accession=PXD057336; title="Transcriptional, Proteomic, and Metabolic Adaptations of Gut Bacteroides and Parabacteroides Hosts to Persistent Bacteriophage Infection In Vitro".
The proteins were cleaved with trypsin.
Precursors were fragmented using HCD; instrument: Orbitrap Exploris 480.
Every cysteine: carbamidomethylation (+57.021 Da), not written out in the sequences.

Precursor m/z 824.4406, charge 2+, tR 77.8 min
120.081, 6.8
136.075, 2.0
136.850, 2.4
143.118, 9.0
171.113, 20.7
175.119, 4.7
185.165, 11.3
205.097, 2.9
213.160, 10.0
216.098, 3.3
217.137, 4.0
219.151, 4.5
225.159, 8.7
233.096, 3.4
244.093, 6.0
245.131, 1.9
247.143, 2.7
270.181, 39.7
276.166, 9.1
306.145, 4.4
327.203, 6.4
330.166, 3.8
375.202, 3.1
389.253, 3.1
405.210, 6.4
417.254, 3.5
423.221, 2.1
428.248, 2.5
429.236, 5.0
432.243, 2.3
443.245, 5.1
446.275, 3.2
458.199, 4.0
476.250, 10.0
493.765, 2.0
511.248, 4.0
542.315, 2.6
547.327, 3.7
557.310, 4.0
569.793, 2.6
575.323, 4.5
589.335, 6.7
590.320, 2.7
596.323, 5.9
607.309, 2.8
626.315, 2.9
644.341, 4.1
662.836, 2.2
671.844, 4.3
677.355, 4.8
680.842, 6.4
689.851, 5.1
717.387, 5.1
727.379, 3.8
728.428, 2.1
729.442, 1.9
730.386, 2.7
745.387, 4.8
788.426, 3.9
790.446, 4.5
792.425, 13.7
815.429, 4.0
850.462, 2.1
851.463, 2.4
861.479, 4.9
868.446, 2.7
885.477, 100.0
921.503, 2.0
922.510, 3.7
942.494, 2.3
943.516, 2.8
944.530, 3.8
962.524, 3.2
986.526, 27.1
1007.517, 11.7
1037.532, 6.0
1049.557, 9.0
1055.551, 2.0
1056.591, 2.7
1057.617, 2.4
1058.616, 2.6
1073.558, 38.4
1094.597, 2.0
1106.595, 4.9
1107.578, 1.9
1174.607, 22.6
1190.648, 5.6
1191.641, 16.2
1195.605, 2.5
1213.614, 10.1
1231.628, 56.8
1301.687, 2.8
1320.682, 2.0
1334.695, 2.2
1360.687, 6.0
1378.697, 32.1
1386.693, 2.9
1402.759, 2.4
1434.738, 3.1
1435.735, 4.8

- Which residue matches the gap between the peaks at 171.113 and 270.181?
  With a residue mass of 99.068, valine (V) matches the gap of 99.068.

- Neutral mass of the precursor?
  1646.867 Da, from (m/z − 1.00728) × 2.

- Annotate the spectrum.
  885.477 (y8) | 1231.628 (y12) | 270.181 (b3) | 1073.558 (y10) | 1378.697 (y13) | 986.526 (y9) | 1174.607 (y11) | 171.113 (b2) | 1213.614 (y12-H2O) | 476.250 (y4) | 276.166 (y2) | 143.118 (a2) | 120.081 (imm F) | 589.335 (y5) | 405.210 (y3) | 680.842 (y13-H2O^2) | 1360.687 (y13-H2O) | 443.245 (y8^2) | 689.851 (y13^2) | 717.387 (y6) | 745.387 (b8-H2O) | 175.119 (y1) | 575.323 (b6) | 219.151 (VF-CO internal) | 306.145 (FGT internal) | 644.341 (b7-H2O) | 557.310 (b6-H2O) | 815.429 (parent-H2O^2) | 788.426 (y7) | 547.327 (a6) | 417.254 (b4) | 389.253 (a4) | 205.097 (FG internal) | 607.309 (y12-H2O^2) | 730.386 (y14-H2O^2) | 247.143 (VF internal) | 868.446 (y8-NH3) | 493.765 (y9^2) | 1055.551 (y10-H2O)

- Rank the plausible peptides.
  GLVFGTSTPAQLAETR
Estimated probability: 0.99
Apparently also in the isolation window: IVNEPTAAALAYGLDK, 2+, precursor 823.44. Ions: 213.160 (b2) | 327.203 (b3) | 432.243 (y4) | 850.462 (y8) | 921.503 (y9) | 1190.648 (y12)